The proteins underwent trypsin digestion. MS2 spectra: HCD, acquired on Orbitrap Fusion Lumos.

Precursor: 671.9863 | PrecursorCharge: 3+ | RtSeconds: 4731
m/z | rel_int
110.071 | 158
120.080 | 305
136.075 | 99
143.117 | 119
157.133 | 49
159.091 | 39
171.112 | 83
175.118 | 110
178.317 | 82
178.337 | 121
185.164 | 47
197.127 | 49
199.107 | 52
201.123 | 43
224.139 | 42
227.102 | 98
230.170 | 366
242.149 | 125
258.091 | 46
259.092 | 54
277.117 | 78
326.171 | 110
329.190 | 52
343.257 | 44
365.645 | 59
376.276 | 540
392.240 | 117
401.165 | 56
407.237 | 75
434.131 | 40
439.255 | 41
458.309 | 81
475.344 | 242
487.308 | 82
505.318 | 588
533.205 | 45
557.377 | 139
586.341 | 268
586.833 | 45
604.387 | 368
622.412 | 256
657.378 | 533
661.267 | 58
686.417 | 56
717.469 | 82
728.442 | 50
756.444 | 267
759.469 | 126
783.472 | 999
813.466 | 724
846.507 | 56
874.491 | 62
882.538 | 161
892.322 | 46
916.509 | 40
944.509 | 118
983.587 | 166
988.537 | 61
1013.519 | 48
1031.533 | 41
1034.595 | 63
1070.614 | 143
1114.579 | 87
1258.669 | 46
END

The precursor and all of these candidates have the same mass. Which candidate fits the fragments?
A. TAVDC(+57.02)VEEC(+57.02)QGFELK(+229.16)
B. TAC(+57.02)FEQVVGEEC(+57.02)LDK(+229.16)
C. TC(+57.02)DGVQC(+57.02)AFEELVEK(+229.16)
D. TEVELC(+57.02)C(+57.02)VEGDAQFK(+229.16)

Which one? C, TC(+57.02)DGVQC(+57.02)AFEELVEK(+229.16). Matched b and y ions: 1 for A, 2 for B, 9 for C and 1 for D.

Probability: 99%
Peak identities:
  505.318 y2
  376.276 y1
  604.387 y3
  230.170 tag ion
  120.080 Imm-F
  717.469 y4
  487.308 y2-H2O
  661.267 b6
  846.507 y5
  892.322 b8
  533.205 b5
  434.131 b4